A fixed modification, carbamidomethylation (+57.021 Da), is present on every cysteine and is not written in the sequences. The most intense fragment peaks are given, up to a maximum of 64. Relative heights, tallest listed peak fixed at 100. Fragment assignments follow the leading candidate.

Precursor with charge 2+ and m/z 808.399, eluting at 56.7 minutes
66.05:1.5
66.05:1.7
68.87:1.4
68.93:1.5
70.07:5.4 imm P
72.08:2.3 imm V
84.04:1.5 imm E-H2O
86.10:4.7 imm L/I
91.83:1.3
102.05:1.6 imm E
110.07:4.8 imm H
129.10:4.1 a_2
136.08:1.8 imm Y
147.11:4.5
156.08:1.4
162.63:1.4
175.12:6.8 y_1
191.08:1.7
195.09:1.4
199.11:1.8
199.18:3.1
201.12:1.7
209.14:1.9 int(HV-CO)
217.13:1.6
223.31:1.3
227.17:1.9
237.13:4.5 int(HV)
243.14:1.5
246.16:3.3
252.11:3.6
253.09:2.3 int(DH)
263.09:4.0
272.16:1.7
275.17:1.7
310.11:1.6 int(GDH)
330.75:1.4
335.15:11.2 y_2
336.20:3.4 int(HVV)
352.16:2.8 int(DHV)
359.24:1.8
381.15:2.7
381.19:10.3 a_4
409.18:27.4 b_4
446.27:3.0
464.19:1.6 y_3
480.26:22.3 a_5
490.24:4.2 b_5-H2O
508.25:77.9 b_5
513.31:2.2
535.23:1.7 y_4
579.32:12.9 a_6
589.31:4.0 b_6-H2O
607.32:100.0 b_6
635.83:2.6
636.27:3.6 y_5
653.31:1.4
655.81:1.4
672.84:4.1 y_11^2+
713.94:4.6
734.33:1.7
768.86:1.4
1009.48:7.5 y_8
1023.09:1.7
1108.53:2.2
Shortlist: {"VGDHVVPLYTAECR": "very strong, 99%"}
Modified residues: only the fixed ones
Molecular formula: C70H110N20O22S
Intensity explained: 82%
Cleavages seen: 9 of 13
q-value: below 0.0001
Protein's organism: Cryptococcus neoformans
Observed mass: 1614.783 Da
Order taken from the database: V1-D3, P7-Y9

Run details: Sample source (organism): Cryptococcus neoformans VNI. Sample details: strain: clinical isolate 2807 (VNI); material: cytoplasmic protein extract of yeast cells; medium: minimal medium. Digested with trypsin. Acquisition was done on Q Exactive HF.